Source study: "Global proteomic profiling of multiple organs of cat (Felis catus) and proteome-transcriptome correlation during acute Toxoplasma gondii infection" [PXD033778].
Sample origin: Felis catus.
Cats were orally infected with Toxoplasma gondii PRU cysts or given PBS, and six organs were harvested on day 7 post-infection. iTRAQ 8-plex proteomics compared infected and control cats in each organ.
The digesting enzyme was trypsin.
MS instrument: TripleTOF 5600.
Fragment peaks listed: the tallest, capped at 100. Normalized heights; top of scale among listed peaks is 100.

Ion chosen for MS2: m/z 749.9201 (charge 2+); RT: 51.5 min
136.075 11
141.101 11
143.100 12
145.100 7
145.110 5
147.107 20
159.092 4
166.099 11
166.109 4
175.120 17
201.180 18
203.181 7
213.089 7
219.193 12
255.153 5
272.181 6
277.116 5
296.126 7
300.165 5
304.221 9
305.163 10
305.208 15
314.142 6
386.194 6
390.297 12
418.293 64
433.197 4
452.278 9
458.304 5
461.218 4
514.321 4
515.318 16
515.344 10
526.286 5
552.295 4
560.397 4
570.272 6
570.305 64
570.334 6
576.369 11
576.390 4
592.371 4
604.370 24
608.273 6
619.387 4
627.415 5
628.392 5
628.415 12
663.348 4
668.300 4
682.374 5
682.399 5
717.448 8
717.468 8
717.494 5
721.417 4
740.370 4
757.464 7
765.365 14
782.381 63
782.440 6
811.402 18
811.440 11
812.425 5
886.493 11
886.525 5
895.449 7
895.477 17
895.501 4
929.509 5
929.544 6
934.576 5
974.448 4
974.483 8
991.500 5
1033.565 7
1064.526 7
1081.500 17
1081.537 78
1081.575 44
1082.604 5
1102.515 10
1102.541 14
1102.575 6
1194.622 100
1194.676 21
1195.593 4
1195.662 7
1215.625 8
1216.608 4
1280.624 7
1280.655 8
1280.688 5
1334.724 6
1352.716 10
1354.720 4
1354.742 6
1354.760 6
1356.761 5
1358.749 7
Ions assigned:
ion	m/z
y1	175.12
y4	570.31
y6	782.38
y7	895.48
y8	1081.54
b1	418.29
b2	604.37
b3	717.47
b5	929.54
y2-NH3	305.16
y4-H2O	552.30
y5-NH3	668.30
y6-NH3	765.37
y8-NH3	1064.53
a1	390.30
a2	576.39
int PDTFF	608.27
immonium W	159.09
ID: [+304.2054]-IWIPDTFFR (confidence 0.90) or [+304.2054]-LWIPDTFFR (confidence 0.10)
Mods: an iTRAQ 8-plex tag on the N-terminus | Calculated monoisotopic mass: 1497.8287 Da | Precursor mass error: -2.0 ppm | Share of listed intensity explained: 35% | Measured neutral mass: 1497.826 Da